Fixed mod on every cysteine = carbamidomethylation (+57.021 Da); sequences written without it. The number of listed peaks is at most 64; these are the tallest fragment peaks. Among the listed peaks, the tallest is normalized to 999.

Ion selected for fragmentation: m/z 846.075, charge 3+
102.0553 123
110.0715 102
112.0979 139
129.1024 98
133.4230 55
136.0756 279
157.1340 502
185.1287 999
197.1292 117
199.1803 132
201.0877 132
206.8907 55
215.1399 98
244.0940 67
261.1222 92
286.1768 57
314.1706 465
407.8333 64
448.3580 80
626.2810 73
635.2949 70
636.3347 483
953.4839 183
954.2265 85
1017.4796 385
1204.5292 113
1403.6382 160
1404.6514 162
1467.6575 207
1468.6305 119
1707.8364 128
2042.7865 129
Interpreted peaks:
185.1287: b2
157.1340: a2
636.3347: y5
314.1706: b3
1017.4796: y8
136.0756: immonium Y
1467.6575: y12
953.4839: y8-64
201.0877: internal-AE
102.0553: immonium E
110.0715: immonium H
129.1024: y1-18
261.1222: internal-PY
244.0940: internal-NE
286.1768: a3
Best candidate: IAELGTNEQIYGTEPM(ox)HPYTQK (possible)
Observed mass: 2535.203 Da

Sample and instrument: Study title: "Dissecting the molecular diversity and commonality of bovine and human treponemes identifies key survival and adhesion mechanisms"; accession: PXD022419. Conditions of this sample: organism: Treponema pedis; material: cell pellet. Proteolysis was carried out with trypsin. The spectra were recorded on Q Exactive.